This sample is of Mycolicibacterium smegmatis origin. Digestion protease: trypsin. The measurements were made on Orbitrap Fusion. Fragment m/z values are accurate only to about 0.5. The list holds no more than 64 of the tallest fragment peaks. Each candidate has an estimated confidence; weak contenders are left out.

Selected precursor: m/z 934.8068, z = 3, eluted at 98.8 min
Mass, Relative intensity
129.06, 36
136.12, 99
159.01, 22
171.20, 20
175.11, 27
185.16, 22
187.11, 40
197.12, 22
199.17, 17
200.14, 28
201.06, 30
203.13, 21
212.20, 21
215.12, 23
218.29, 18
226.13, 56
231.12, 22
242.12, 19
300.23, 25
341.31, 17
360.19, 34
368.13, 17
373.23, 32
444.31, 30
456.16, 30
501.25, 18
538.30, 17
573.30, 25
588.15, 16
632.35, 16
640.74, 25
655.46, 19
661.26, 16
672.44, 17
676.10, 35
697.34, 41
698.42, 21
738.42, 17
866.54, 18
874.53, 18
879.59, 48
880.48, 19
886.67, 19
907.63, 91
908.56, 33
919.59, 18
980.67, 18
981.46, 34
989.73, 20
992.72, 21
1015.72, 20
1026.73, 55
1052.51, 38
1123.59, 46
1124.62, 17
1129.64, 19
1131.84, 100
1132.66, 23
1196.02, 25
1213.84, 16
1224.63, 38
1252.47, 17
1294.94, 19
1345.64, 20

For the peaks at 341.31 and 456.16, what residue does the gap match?
With a residue mass of 115.03, aspartate (D) matches the gap of 114.85.

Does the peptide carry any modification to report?
The answer is no.

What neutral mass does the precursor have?
From (m/z − 1.00728) × 3 we get 2801.399 Da.

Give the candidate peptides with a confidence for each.
RLADLGAPIPQFAEVTAADEAQEFSR (prob. 0.99)

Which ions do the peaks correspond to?
y1	175.11
y4	538.30
y7	866.54
y8	981.46
y9	1052.51
y10	1123.59
y11	1224.63
b3	341.31
b3^2	171.20
b4	456.16
b7	697.34
b9	907.63
b12^2	640.74
b13^2	676.10
a1	129.06
a2	242.12
b7 M+1	698.42
b9 M+1	908.56
y10 M+1	1124.62

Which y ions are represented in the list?
y1, y4, y7, y8, y9, y10 and y11.

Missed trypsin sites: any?
Missed sites: 1, after R1.

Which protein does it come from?
N5-carboxyaminoimidazole ribonucleotide synthase (purK, I7FHE6), residues 121 to 146.